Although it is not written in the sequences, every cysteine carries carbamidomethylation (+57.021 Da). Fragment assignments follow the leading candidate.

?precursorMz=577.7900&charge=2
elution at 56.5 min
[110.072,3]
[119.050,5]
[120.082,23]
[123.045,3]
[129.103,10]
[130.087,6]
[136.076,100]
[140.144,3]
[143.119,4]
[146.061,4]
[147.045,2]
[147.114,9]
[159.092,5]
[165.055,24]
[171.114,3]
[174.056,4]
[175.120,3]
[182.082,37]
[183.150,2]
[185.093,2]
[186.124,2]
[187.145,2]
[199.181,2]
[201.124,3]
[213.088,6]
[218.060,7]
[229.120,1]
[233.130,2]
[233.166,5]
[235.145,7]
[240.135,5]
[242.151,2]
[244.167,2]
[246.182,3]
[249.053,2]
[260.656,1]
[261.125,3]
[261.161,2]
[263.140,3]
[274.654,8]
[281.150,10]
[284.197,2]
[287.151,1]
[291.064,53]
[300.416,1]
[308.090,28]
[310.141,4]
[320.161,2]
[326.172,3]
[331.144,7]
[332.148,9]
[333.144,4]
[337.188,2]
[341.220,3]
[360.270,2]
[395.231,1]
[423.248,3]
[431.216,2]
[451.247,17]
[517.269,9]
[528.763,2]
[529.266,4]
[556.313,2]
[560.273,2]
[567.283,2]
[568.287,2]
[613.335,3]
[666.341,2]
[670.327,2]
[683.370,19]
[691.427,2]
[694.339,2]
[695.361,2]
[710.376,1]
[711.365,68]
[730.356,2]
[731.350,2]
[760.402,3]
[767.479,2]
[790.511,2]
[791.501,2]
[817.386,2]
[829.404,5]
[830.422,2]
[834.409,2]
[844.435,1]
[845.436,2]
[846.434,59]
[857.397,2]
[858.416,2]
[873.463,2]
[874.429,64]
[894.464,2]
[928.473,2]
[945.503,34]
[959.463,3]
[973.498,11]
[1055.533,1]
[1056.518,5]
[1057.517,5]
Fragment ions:
| m/z | ion |
|---|---|
| 182.082 | y1 +Y |
| 281.150 | y2 +V |
| 451.247 | b3 +RFF |
| 274.654 | b4(2+) +P |
| 711.365 | b5 +Y |
| 874.429 | b6 +Y |
| 973.498 | b7 +V |
| 263.140 | y2-H2O |
| 287.151 | b2-NH3 |
| 694.339 | b5-NH3 |
| 857.397 | b6-NH3 |
| 423.248 | a3 |
| 683.370 | a5 |
| 846.434 | a6 |
| 945.503 | a7 |
| 233.130 | internal PY-CO |
| 261.125 | internal PY |
| 120.082 | Imm-F |
| 136.076 | Imm-Y |
Putative peptide: RFFPYYVY
Estimated confidence: 95%
Modifications: none; Formula: C61H75N11O12; Explained intensity: 58%; Bonds covered: 5 of 7; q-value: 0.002; Observed mass: 1153.565 Da; Residues whose order the peaks leave open: R1-F3

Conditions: Organism(s): Homo sapiens. Protein cleavage by trypsin. Instrument used: Q Exactive. Fragmentation used: HCD.